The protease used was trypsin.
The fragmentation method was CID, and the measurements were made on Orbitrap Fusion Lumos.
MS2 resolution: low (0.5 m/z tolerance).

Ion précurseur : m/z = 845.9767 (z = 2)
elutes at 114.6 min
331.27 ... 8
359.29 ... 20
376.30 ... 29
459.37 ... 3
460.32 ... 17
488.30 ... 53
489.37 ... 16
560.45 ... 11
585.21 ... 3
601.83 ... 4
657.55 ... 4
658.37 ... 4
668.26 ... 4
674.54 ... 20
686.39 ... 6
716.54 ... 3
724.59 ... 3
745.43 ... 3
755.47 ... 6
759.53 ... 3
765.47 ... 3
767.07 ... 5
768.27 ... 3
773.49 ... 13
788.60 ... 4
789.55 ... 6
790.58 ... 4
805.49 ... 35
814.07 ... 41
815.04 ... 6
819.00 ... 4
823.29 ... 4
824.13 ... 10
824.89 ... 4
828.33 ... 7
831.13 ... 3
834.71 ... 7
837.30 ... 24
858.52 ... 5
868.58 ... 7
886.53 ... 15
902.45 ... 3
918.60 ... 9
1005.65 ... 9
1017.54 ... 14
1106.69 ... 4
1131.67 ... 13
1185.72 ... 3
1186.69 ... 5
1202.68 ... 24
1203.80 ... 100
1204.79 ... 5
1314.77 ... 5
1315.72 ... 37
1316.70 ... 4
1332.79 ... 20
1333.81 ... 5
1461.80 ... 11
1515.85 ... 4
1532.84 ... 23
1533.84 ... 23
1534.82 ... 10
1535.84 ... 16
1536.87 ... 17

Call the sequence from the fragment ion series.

Converting the precursor at m/z 845.9767 (2+) to neutral mass gives 1689.939 Da.

y-ion series, C-terminus onward, starting at 19.018 (water plus a proton):
y1 376.30: +357.28 = K(+229.16)
y2 489.37: +113.07 = L/I
y3 560.45: +71.08 = A
y4 674.54: +114.09 = N
y5 805.49: +130.95 = M
y6 918.60: +113.11 = L/I
y7 1005.65: +87.05 = S
y8 1106.69: +101.04 = T
y9 1203.80: +97.11 = P
y10 1332.79: +128.99 = E
What remains between the final y ion and the whole peptide (MH+)? 358.16 = E with the terminal +229.16

b series, reading in from the N-terminus, initial value a proton (1.007):
b1 359.29: +358.28 = E with the terminal +229.16
b2 488.30: +129.01 = E
b3 585.21: +96.91 = P
b4 686.39: +101.18 = T
b5 773.49: +87.10 = S
b6 886.53: +113.04 = L/I
b7 1017.54: +131.01 = M
b8 1131.67: +114.13 = N
b9 1202.68: +71.01 = A
b10 1315.72: +113.04 = L/I
The whole peptide (MH+ - H2O) lies 357.22 above the last b ion, matching K(+229.16)

The peptide assignment is [TMT6plex]-EEPTSIMNAIK[TMT6plex], for which the calculated mass is 1689.938 Da. The steps do not tell L from I, so the letters chosen there are not shown by the ladders.

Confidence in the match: near certain
Peaks accounted for: y1+ 376.30, y2+ 489.37, y3+ 560.45, y4+ 674.54, y5+ 805.49, y6+ 918.60, y7+ 1005.65, y8+ 1106.69, y9+ 1203.80, y10+ 1332.79, b1+ 359.29, b2+ 488.30, b3+ 585.21, b4+ 686.39, b5+ 773.49, b6+ 886.53, b7+ 1017.54, b8+ 1131.67, b9+ 1202.68, b10+ 1315.72, y4-NH3+ 657.55, y5-NH3+ 788.60, y9-NH3+ 1186.69, y10-H2O+ 1314.77, b4-H2O+ 668.26, b5-H2O+ 755.47, b6-H2O+ 868.58, a1+ 331.27, a2+ 460.32, a4+ 658.37, a5+ 745.43, a6+ 858.52, prec-H2O++ 837.30, y9+ isotope 1204.79, b10+ isotope 1316.70, y10+ isotope 1333.81